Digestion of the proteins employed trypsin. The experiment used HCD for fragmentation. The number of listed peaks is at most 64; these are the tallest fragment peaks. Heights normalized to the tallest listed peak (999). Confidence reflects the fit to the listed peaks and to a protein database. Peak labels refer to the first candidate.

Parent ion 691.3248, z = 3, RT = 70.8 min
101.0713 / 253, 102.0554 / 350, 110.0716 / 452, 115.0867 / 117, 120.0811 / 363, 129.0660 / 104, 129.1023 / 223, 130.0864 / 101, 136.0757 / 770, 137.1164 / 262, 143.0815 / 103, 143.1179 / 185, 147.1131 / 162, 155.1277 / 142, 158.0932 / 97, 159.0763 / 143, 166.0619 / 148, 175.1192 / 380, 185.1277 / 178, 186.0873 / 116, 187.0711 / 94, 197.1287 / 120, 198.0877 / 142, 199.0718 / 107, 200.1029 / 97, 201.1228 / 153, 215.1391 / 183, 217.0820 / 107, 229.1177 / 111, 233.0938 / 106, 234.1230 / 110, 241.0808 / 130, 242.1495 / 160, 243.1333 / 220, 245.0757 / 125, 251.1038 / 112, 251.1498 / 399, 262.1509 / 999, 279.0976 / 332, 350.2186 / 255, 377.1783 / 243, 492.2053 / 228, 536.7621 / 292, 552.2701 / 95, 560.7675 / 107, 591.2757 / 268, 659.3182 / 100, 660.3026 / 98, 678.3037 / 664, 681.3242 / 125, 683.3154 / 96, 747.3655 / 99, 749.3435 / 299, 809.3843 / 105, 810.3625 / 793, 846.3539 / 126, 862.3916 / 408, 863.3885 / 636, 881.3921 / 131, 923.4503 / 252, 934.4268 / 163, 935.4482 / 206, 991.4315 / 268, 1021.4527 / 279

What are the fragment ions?
y1 (175.1192) | y2 (262.1509) | y3 (377.1783) | y4 (492.2053) | y5 (591.2757) | y6 (678.3037) | y7 (749.3435) | y8 (863.3885) | y9 (934.4268) | y10 (1021.4527) | b2 (251.1498) | b3 (350.2186) | b5 (552.2701) | b6 (681.3242) | b7 (810.3625) | b8 (923.4503) | y1-NH3 (158.0932) | y6-H2O (660.3026) | y8-NH3 (846.3539) | b10-H2O++ (560.7675) | int(SA) (159.0763) | int(AN) (186.0873) | int(EL-CO) (215.1391) | int(DQ(deam)-CO) (217.0820) | int(LQ) (242.1495) | int(EL) (243.1333) | int(DQ(deam)) (245.0757) | Q immonium (101.0713) | E immonium (102.0554) | H immonium (110.0716)

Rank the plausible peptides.
IHVSDQ(deam)ELQSANASVDDSR
Match confidence: 0.99

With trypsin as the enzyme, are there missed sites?
None.

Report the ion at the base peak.
m/z: 262.1509 | Ion: y2 | Description: the last 2 residues (SR), charge 1+